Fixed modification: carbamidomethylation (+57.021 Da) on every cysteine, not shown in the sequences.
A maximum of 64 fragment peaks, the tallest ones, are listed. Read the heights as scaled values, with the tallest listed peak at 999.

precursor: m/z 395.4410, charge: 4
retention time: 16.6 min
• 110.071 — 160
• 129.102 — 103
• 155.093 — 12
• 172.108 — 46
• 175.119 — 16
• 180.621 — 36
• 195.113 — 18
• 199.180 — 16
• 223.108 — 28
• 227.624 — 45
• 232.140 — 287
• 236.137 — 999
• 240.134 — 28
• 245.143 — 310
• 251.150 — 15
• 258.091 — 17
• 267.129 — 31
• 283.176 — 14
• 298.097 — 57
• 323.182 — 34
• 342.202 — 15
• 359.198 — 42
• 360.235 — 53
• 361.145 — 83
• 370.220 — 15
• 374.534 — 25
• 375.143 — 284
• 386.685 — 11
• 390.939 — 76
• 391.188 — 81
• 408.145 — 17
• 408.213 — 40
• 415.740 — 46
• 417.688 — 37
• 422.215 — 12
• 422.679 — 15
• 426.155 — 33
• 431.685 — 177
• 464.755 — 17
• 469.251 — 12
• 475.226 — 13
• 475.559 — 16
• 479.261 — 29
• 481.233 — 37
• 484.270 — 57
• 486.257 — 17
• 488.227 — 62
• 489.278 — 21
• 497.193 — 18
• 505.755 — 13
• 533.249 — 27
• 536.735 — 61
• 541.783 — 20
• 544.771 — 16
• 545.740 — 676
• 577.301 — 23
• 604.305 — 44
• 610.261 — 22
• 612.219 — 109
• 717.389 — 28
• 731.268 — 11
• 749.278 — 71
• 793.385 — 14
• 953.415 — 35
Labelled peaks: 175.119 = y1, 232.140 = y2, 360.235 = y3, 180.621 = y3++, 489.278 = y4, 245.143 = y4++, 604.305 = y5, 717.389 = y6, 359.198 = y6++, 415.740 = y7++, 484.270 = y8++, 323.182 = y8+++, 541.783 = y9++, 577.301 = y10++, 481.233 = y12+++, 298.097 = b2, 426.155 = b3, 497.193 = b4, 612.219 = b5, 749.278 = b6, 375.143 = b6++, 431.685 = b7++, 488.227 = b8++, 545.740 = b9++, 610.261 = b10++, 172.108 = y3-NH3++, 236.137 = y4-H2O++, 408.145 = b3-H2O, 731.268 = b6-H2O, 422.679 = b7-H2O++, 536.735 = b9-H2O++, 390.939 = precursor-H2O++++, 391.188 = precursor-NH3++++, 251.150 = internal HL, 342.202 = internal LLD, 479.261 = internal DHLL, 486.257 = internal LDEK, 110.071 = imm. H
Top hit: HCQADHLLDEKGR, very strong
PTMs: only the fixed ones
Chemical formula: C64H103N23O22S
Bond coverage: 12 of 12
Measured neutral mass: 1577.735 Da
Residues whose order the peaks leave open: none

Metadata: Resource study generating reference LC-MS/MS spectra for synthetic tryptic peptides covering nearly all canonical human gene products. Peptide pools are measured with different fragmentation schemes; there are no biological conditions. Sample conditions: run type: standard. Precursor fragmentation: HCD. The sample consists of synthetic peptides.